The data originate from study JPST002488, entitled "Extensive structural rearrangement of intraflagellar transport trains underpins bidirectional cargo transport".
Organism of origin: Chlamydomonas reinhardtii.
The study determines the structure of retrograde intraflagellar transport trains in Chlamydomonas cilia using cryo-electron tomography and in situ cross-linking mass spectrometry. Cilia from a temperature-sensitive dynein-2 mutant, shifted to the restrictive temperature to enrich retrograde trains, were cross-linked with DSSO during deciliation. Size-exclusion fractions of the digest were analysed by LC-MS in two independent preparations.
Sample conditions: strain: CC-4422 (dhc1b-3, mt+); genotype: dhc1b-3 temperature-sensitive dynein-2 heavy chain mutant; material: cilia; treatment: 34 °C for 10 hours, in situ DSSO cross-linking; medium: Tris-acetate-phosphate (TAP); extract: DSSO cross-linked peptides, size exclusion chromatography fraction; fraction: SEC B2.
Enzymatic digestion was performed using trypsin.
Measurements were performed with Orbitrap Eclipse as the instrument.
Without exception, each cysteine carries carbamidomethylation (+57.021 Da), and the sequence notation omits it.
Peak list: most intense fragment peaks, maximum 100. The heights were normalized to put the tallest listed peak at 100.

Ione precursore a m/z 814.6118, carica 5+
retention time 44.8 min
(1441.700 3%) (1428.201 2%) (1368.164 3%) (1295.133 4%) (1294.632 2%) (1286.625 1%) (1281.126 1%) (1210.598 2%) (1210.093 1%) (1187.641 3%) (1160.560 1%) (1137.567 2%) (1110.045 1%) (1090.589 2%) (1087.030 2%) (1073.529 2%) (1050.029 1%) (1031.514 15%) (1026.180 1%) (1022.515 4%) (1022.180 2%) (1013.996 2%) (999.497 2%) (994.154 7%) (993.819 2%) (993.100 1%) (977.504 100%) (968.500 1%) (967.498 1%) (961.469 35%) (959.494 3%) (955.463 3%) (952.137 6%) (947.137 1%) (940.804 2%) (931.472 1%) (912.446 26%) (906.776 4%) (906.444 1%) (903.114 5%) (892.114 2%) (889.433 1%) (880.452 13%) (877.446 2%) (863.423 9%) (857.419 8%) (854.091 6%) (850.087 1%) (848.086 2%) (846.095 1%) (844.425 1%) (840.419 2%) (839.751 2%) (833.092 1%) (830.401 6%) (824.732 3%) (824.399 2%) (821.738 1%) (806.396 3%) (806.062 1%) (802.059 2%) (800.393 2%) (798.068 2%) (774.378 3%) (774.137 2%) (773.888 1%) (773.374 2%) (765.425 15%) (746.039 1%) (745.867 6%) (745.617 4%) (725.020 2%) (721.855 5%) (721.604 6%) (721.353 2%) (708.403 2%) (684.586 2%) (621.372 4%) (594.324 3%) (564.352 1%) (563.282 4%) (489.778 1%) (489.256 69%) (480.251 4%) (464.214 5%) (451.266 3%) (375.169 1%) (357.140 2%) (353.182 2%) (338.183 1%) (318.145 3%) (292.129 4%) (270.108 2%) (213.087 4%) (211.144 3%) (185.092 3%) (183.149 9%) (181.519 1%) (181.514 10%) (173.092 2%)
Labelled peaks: 338.183 (y2 +YR), 451.266 (y3 +L), 564.352 (y4 +L), 621.372 (y5 +G), 708.403 (y6 +S), 765.425 (y7 +G), 880.452 (y8 +D), 977.504 (y9 +P), 489.256 (y9²⁺), 1090.589 (y10 +I), 1187.641 (y11 +P), 594.324 (y11²⁺), 173.092 (b2 +AT), 464.214 (b4 +YQ), 563.282 (b5 +V), 967.498 (b8 +TFR), 830.401 (b22³⁺), 1294.632 (b23²⁺ +V), 863.423 (b23³⁺), 1368.164 (b24²⁺ +F), 912.446 (b24³⁺), 1441.700 (b25²⁺ +F), 961.469 (b25³⁺), 993.819 (b26³⁺ +P), 1031.514 (b27³⁺ +I), 959.494 (y9-H2O), 480.251 (y9-H2O²⁺), 318.145 (b3-H2O), 183.149 (int PL-CO), 185.092 (int PD-CO), 211.144 (int PL), 213.087 (int PD), 270.108 (int PDG), 292.129 (int YQ), 357.140 (int PDGS), 968.500 (b8 iso1), 994.154 (b26³⁺ iso1), 1295.133 (b23²⁺ iso1)
Proposed sequence: ATYQVTFRPLTM(ox)STPDRPHEGSVFFPIPDGSGLLYR, probability 0.90
Monoisotopic mass: 4068.0204 Da | Matched intensity: 71% | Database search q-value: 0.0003 | Source protein: Uncharacterized protein (CHLRE_01g025400v5, A0A2K3E6E5) | Position in protein: 4475-4510 | Species: Chlamydomonas reinhardtii | Order not fixed by the main ion series: A1-T2, Y3-Q4, T6-R8, P9-S22, Y35-R36